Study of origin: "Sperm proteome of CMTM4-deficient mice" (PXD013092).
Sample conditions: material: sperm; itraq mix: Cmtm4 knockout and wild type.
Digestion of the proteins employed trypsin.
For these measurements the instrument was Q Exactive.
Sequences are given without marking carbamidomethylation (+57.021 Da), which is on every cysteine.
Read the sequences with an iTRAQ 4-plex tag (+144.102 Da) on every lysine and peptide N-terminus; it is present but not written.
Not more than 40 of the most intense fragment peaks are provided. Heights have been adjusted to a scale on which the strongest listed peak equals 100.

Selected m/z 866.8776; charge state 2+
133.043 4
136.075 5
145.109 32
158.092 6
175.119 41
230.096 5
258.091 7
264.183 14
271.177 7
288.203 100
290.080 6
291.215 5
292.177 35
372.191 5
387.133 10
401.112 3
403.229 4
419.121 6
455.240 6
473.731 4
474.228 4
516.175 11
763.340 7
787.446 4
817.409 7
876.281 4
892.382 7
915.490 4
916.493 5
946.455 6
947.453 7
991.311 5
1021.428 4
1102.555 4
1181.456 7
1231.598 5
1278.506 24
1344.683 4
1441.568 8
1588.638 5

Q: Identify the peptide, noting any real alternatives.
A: FYPCEECAEDIR
Confidence: near certain
Close rivals: none found

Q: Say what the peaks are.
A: 175.119: y1 | 288.203: y2 | 403.229: y3 | 763.340: y6 | 892.382: y7 | 1021.428: y8 | 1181.456: y9 | 1278.506: y10 | 1441.568: y11 | 292.177: b1 | 455.240: b2 | 158.092: y1-NH3 | 271.177: y2-NH3 | 264.183: a1 | 230.096: int PC-CO | 258.091: int PC | 290.080: int CE | 387.133: int PCE | 401.112: int CEE-H2O | 419.121: int CEE | 516.175: int PCEE | 133.043: imm C(cam) | 136.075: imm Y | 145.109: cleaved tag

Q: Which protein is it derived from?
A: FAD-linked sulfhydryl oxidase ALR (Gfer, P56213), residues 132 to 143.

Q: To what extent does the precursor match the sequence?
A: By calculation the m/z is 866.8750, which means an error of +3.0 ppm.

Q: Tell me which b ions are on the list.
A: b1 and b2.

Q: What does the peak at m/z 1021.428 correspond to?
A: The ion observed at m/z 1021.428 is y8. It represents the last 8 residues (EECAEDIR), charge 1+.